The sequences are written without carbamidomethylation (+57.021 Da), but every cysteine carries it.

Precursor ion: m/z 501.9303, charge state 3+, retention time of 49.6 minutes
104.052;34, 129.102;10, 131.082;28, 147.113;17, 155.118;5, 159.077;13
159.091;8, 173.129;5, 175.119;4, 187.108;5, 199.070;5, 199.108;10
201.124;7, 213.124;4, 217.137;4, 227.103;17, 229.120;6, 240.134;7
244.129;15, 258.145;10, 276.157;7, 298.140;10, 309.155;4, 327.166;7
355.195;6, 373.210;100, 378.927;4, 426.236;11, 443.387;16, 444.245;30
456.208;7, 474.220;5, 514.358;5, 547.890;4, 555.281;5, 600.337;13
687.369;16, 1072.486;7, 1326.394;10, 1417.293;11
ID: SAVESVMLSGVAPEK 99%
PTMs: none
Chemical formula: C64H110N16O23S
Calculated mass: 1502.7650 Da
Matched intensity: 80%
Bonds covered: 9 of 14
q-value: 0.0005
Source protein: ABC transporter substrate-binding protein (HMPREF9195_00521, A0AA87NSU5)
Position in protein: 402-416
Order not fixed by the main ion series: S1-A2, E4-S5, V6-L8, G10-V11
Peak labels:
- 373.21: y3
- 104.05: immonium M
- 444.25: y4
- 131.08: a2
- 227.10: int. PE
- 147.11: y1
- 687.37: y7
- 244.13: int. SGV
- 159.08: b2
- 600.34: y6
- 426.24: y4-H2O
- 129.10: y1-H2O
- 298.14: int. APE
- 258.15: b3
- 199.11: int. PE-CO
- 456.21: b5-H2O
- 276.16: y2
- 240.13: b3-H2O
- 201.12: int. LS
- 229.12: int. VE
- 355.20: y3-H2O
- 173.13: int. LS-CO
- 555.28: b6-H2O
- 474.22: b5
- 187.11: y3++

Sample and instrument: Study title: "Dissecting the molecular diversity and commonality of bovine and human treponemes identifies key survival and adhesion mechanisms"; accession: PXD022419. Conditions of this sample: material: cell pellet. Peptides were generated by digestion with trypsin. The spectra were recorded on Q Exactive.